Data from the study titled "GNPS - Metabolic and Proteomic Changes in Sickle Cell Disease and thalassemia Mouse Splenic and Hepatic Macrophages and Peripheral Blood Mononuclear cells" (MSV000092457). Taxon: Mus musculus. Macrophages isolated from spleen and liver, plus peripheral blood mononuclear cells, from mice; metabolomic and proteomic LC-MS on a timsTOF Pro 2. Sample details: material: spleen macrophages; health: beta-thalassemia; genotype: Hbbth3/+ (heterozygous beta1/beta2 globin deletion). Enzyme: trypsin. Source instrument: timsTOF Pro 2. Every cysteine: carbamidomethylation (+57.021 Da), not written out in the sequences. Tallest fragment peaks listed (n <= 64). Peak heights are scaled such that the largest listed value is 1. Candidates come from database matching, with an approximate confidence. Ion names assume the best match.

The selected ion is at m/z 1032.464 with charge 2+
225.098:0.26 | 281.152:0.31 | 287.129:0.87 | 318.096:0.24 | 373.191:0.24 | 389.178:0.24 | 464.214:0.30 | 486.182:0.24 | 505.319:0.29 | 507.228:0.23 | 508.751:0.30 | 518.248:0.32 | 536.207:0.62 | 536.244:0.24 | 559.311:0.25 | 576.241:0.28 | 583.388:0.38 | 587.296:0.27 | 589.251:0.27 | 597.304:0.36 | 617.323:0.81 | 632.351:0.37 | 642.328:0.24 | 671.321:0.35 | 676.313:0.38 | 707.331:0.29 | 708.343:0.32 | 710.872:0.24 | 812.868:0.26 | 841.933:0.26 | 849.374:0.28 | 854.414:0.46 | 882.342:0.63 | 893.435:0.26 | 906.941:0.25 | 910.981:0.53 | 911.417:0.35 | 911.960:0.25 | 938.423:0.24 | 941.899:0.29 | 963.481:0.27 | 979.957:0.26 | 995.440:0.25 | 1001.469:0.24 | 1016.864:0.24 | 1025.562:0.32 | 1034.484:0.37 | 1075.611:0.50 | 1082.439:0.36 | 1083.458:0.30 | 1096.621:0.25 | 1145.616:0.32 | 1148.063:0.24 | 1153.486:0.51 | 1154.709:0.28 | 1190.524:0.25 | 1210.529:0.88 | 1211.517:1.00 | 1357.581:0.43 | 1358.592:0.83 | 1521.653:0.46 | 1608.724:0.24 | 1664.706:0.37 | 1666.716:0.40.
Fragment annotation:
y11	1210.53
y7	882.34
y4	536.21
y10	1153.49
b8	854.41
y12	1357.58
y15	1664.71
y9	1082.44
b9	911.42
b7	707.33
y8	995.44
Hits: {"GTQIGSYFGASLCSVDMDR": "highly likely, 90%"}
Modifications: only the fixed ones
Molecular formula: C86H134N24O31S2
Calculated monoisotopic mass: 2062.9088 Da
Measured neutral mass: 2062.913 Da
Stretches of unproven order: G1-I4, G5-Y7, C13-V15, D16-R19